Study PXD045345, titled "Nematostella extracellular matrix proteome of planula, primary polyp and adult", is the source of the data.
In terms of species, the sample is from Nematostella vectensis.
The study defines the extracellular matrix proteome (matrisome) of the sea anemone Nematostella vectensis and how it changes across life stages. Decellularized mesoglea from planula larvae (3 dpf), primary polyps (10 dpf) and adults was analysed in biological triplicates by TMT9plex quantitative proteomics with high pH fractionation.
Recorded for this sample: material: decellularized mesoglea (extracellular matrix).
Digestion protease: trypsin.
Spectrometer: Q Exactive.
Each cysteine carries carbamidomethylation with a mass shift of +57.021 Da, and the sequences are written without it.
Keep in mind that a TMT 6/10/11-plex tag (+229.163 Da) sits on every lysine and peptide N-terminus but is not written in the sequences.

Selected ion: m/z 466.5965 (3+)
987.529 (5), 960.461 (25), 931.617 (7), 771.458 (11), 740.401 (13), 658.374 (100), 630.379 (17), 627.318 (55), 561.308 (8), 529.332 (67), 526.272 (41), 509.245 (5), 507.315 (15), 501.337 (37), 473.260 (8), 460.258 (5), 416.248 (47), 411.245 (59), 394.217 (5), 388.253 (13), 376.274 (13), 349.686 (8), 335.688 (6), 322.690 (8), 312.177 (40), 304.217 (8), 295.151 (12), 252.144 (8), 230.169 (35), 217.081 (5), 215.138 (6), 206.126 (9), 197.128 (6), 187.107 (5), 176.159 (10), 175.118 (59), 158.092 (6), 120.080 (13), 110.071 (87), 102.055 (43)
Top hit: WLELTDVHR
Estimated confidence: 99%
Chemical formula: C61[13C]4H101N16[15N]O17 | Calculated mass: 1396.7666 Da | Error: +0.8 ppm | Explained intensity: 84% | Backbone bonds with an ion: 8 of 8 | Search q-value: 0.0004 | Protein's organism: Nematostella vectensis | Precursor neutral mass: 1396.768 Da
Fragment annotation:
- 102.055: Imm-E
- 110.071: Imm-H
- 158.092: y1-NH3
- 175.118: y1
- 197.128: internal-LT-H2O
- 206.126: y3^2+
- 215.138: internal-LT
- 217.081: internal-TD
- 230.169: cleaved tag
- 295.151: y2-NH3
- 312.177: y2
- 388.253: a1
- 394.217: y3-NH3
- 411.245: y3
- 416.248: b1
- 501.337: a2
- 509.245: y4-NH3
- 526.272: y4
- 529.332: b2
- 627.318: y5
- 630.379: a3
- 658.374: b3
- 740.401: y6
- 771.458: b4
- 987.529: b6